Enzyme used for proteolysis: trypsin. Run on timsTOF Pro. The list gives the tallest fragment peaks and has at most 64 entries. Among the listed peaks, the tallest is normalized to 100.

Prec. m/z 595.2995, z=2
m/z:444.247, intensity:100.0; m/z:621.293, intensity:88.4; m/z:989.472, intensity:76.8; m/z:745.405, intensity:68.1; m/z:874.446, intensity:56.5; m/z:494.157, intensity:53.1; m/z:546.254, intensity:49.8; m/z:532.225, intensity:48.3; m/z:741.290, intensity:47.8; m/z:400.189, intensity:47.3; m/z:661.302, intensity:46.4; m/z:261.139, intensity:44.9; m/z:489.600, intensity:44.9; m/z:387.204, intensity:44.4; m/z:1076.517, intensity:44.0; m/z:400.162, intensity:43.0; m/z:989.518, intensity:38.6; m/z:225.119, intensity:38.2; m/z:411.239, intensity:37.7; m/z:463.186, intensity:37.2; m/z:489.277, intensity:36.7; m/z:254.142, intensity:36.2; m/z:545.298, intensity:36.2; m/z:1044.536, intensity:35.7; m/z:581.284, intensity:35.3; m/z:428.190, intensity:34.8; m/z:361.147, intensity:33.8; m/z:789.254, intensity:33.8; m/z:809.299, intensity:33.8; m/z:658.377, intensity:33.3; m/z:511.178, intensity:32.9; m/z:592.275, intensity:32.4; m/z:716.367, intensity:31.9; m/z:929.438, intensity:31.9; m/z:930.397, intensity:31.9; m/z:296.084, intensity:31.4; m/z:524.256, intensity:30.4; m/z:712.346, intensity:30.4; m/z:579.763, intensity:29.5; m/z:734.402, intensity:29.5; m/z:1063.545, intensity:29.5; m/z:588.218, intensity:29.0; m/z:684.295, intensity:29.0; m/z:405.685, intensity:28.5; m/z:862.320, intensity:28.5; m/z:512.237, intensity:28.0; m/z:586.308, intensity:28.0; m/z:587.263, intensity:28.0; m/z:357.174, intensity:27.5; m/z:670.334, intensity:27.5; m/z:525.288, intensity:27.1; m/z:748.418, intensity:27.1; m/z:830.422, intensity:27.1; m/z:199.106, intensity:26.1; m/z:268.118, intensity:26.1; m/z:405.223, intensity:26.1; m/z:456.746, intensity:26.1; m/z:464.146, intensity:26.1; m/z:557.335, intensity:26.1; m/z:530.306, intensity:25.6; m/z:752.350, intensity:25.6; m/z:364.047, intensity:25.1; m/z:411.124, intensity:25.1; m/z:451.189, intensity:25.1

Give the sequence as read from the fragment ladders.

Neutral precursor mass: 1188.584 Da, from m/z 595.2995 at charge 2+.

Series: y; read from: C-terminus; start: water plus a proton (19.018):
y? 444.247: +425.229 = a gap that this step does not resolve
y? 545.298: +101.051 = T
y? 658.377: +113.079 = L/I
y? 745.405: +87.028 = S
y? 874.446: +129.041 = E
y? 989.472: +115.026 = D
y? 1076.517: +87.045 = S
Delta mass, final y ion to intact peptide (MH+): 113.07 = L/I

Reading, N- to C-terminus: LSDESLT<425.229> (unresolved stretches are given as masses). Read L as L or I.

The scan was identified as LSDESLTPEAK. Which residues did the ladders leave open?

425.229 = PEAK (calculated 425.227)
Total: 1188.587 Da calculated, 1188.584 Da from the precursor.

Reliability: firm, 99%
Interpreted peaks: 444.247 [y4]; 989.472 [y9]; 745.405 [y7]; 874.446 [y8]; 532.225 [b5]; 1076.517 [y10]; 545.298 [y5]; 658.377 [y6]